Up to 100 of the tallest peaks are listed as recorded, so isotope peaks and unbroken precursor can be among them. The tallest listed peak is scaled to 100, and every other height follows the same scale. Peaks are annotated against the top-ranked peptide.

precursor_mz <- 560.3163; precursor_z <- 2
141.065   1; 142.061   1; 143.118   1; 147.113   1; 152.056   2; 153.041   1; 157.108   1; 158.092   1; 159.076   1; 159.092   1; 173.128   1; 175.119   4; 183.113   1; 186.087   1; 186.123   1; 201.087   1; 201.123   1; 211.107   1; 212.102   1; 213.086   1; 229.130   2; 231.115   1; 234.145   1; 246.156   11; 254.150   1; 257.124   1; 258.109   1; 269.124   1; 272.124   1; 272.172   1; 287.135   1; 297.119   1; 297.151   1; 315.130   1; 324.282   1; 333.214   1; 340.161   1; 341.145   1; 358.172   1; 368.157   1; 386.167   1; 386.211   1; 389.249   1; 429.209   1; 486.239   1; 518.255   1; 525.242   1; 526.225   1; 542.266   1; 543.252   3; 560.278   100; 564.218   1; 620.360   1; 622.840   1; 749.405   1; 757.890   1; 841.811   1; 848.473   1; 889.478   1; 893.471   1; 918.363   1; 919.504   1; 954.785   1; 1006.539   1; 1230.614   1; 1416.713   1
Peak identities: y1 = 147.113 | a2 = 173.128 | b2-H2O = 183.113 | b2 = 201.123 | y2 = 234.145 | b3-H2O = 254.150 | y3 = 333.214 | y6 = 620.360 | y7 = 749.405 | y8 = 848.473 | y9 = 919.504 | y10 = 1006.539
Best hit: ISAVESSIVSK (90%)
Backbone bonds with an ion: 8 of 10 | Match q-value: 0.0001 | Source protein: Intermediate filament protein ifb-2 (ifb-2, Q19286) | Position in protein: 272-282 | Species: Caenorhabditis elegans

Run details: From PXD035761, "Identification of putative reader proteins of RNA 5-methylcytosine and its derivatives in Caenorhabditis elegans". Taxonomy: Caenorhabditis elegans. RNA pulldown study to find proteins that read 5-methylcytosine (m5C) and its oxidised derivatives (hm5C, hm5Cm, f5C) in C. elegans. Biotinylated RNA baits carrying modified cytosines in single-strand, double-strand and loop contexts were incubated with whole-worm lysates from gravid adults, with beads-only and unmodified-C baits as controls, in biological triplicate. The sample: material: whole worm lysate, RNA bait pulldown; time: gravid adult; medium: NGM plates with E. coli HB101. Digestion: trypsin. Data acquired on Q Exactive. The peak lists were processed by MaxQuant, which moves fragments of known charge to their 1+ m/z.